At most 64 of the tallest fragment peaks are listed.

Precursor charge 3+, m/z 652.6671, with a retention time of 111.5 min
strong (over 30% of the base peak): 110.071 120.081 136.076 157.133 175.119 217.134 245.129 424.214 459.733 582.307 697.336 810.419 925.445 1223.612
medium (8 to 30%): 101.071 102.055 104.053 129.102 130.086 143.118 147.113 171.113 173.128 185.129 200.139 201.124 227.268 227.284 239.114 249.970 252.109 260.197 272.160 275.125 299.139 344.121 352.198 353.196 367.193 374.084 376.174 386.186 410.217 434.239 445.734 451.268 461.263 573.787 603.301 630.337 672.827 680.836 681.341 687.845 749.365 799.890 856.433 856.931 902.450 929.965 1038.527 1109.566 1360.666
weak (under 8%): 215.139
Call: PFITHHNALDLDMYLR
Conf.: 99%
Chemical formula: C89H134N24O24S
Cleavages seen: 14 of 15
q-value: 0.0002
Assigned peaks: {"175.119": "y1", "451.268": "y3", "582.307": "y4", "697.336": "y5", "810.419": "y6", "925.445": "y7", "1038.527": "y8", "1109.566": "y9", "1223.612": "y10", "1360.666": "y11", "680.836": "y11++", "749.365": "y12++", "799.890": "y13++", "856.433": "y14++", "929.965": "y15++", "245.129": "b2", "367.193": "b6++", "424.214": "b7++", "459.733": "b8++", "573.787": "b10++", "687.845": "b12++", "434.239": "y3-NH3", "603.301": "y10-H2O++", "217.134": "a2", "157.133": "int(AL-CO)", "185.129": "int(AL)", "215.139": "int(IT)", "239.114": "int(TH)", "252.109": "int(HN)", "275.125": "int(HH)", "352.198": "int(ITH)", "376.174": "int(THH)", "104.053": "imm. M", "110.071": "imm. H", "120.081": "imm. F", "136.076": "imm. Y", "681.341": "y11++ isotope", "856.931": "y14++ isotope"}

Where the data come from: Proteins were cut into peptides with trypsin. Tandem mass spectra were obtained by HCD.